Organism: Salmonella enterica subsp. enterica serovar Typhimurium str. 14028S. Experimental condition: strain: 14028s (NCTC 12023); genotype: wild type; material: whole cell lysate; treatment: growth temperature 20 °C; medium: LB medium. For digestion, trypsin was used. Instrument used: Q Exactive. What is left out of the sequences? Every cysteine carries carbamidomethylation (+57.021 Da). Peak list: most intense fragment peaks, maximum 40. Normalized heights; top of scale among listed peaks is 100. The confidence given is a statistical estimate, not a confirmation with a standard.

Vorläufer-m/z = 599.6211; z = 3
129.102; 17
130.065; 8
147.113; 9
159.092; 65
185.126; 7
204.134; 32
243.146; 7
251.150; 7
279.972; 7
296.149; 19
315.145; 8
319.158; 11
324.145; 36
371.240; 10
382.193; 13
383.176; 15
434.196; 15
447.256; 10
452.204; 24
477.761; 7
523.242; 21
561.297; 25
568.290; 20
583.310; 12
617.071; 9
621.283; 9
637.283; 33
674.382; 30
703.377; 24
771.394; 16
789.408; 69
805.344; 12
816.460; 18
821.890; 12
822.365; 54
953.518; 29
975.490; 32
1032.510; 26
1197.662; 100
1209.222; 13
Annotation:
mz,ion
147.113,y1 +K
204.134,y2 +G
319.158,y3 +D
447.256,y4 +K
561.297,y5 +N
674.382,y6 +L
789.408,y7 +D
975.490,y8 +W
1032.510,y9 +G
324.145,b2 +HW
452.204,b3 +Q
523.242,b4 +A
637.283,b5 +N
383.176,b6^2+ +Q
822.365,b7 +G
129.102,y1-18
771.394,y7-18
821.890,y14-17^2+
434.196,b3-18
805.344,b7-17
296.149,a2
243.146,NK internal
315.145,WQ internal
159.092,imm(W)
Top hit: HWQANQGWDLNKDGK [secure]
Modified residues: none
Monoisotopic mass: 1795.8390 Da
Precursor mass error: +1.4 ppm
Intensity explained: 67%
Backbone bonds with an ion: 13 of 14
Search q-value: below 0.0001
Measured neutral mass: 1795.841 Da
Stretches of unproven order: H1-W2